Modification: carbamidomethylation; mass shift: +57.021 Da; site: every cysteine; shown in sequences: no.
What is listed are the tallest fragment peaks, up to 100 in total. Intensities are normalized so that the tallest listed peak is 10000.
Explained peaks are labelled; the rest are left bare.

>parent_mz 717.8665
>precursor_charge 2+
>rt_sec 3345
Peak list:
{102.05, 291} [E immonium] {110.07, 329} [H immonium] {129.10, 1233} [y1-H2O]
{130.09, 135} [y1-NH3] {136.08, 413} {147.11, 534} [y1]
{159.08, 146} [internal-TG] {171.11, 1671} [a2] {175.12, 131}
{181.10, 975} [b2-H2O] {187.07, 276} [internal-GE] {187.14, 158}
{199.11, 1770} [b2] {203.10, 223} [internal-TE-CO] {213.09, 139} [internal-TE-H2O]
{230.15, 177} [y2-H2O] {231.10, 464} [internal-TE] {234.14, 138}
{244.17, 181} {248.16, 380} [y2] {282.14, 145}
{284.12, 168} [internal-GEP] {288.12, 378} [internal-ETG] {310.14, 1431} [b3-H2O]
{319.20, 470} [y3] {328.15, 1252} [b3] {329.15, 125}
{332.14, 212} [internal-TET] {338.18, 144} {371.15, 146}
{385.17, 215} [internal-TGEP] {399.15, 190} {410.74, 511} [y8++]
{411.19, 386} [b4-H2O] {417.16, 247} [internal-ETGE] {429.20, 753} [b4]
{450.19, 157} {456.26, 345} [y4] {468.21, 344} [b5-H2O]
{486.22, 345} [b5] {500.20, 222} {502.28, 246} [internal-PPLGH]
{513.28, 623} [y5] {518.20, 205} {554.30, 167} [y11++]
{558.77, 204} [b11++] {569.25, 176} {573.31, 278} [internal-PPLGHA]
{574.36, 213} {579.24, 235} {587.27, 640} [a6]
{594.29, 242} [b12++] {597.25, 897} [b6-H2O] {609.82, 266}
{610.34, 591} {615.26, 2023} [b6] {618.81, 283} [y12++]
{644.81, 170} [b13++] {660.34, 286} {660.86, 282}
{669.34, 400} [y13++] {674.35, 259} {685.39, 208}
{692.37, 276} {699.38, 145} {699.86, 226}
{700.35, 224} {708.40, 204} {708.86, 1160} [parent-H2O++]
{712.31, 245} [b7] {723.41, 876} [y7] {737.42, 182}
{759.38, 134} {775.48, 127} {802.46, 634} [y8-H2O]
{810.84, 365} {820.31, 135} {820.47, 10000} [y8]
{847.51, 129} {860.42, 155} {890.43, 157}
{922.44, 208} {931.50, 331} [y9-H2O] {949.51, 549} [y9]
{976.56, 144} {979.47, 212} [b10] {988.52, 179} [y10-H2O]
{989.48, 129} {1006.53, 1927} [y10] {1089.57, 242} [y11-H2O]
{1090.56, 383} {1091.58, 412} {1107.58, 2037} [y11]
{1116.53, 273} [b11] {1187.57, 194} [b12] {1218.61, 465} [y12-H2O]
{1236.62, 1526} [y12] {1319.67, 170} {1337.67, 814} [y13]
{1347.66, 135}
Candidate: PTETGEPPLGHATK, probability 0.99
Calculated mass: 1433.7151 Da
Error: +2.4 ppm
Bonds covered: 12 of 13
Residues the ladder does not order: P8-L9

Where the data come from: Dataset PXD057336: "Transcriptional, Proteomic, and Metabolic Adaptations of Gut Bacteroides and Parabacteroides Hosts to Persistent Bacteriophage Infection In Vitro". Protease: trypsin. The mass spectrometer used was Orbitrap Exploris 480, with HCD as the fragmentation method.